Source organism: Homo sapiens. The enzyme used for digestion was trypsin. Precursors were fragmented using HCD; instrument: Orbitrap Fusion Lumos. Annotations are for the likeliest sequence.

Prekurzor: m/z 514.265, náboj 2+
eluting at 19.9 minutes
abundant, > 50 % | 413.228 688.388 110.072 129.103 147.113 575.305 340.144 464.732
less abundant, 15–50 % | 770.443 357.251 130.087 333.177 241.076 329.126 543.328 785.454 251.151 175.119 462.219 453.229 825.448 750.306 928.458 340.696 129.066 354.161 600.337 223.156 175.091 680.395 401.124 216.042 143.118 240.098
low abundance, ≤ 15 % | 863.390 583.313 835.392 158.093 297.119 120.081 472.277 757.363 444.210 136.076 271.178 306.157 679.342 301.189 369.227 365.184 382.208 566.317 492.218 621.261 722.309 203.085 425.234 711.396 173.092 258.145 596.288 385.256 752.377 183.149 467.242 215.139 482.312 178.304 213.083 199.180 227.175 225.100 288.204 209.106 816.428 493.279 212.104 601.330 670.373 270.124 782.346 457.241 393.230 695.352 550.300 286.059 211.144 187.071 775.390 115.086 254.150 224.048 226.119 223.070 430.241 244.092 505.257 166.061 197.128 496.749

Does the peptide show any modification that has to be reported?
Nope.

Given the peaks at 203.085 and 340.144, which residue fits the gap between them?
The spacing of 137.059 matches histidine (H), whose residue mass is 137.059.

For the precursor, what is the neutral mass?
Taking the proton mass 1.00728 off the m/z and then multiplying by 2 gives 1026.515 Da.

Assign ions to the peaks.
147.113 (y1 +K); 333.177 (y3 +GE); 462.219 (y4 +E); 575.305 (y5 +L); 688.388 (y6 +L); 825.448 (y7 +H); 413.228 (y7++); 928.458 (y8 +C); 464.732 (y8++); 203.085 (b2 +VC); 340.144 (b3 +H); 453.229 (b4 +L); 566.317 (b5 +L); 695.352 (b6 +E); 752.377 (b7 +G); 129.103 (y1-H2O); 130.087 (y1-NH3); 258.145 (y2-H2O); 444.210 (y4-H2O); 670.373 (y6-H2O); 175.091 (a2); 425.234 (a4); 505.257 (precursor-H2O++); 187.071 (EG internal); 199.180 (LL-CO internal); 213.083 (CH-CO internal); 223.156 (HL-CO internal); 227.175 (LL internal); 241.076 (CH internal); 251.151 (HL internal); 354.161 (CHL internal); 467.242 (CHLL internal); 493.279 (HLLE internal); 110.072 (H immonium)

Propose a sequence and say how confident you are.
VCHLLEGEK (prob. 99%)

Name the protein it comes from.
Insulin receptor (INSR, P06213), residues 338 to 346.

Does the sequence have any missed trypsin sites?
None present.